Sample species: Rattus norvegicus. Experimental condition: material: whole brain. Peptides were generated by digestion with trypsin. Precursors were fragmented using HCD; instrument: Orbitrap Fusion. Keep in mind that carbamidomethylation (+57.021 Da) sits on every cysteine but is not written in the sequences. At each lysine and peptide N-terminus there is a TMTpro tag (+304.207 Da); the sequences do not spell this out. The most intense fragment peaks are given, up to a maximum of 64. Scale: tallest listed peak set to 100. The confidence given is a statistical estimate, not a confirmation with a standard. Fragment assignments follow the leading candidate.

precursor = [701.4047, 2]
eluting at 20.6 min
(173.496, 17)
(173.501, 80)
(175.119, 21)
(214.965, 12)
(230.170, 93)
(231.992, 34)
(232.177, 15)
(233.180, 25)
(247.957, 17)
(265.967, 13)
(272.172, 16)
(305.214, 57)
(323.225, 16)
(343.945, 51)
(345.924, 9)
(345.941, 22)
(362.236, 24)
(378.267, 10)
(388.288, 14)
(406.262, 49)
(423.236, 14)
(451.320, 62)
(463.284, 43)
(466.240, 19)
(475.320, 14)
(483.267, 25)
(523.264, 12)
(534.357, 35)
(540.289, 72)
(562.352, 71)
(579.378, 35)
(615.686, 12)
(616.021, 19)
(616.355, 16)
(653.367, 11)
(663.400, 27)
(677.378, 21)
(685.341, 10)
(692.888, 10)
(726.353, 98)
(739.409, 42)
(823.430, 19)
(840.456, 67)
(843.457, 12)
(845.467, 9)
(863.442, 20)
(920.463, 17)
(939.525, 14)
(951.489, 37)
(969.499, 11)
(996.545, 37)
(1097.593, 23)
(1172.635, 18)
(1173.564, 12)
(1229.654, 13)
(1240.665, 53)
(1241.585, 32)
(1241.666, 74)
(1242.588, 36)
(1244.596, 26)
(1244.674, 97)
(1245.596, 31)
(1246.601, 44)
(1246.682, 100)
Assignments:
451.320 → y1
579.378 → y2
739.409 → y3
840.456 → y4
939.525 → y5
996.545 → y6
406.262 → b1
463.284 → b2
562.352 → b3
663.400 → b4
823.430 → b5
951.489 → b6
378.267 → a1
534.357 → a3
692.888 → prec-NH3 2+
305.214 → whole tag
Match: TGVTCQK
Confidence: very strong
Elemental formula: C47[13C]14H106N12[15N]4O18S
Calculated mass: 1400.7943 Da
Precursor error: +0.4 ppm
Taxon: Rattus norvegicus
Residues the ladder does not order: none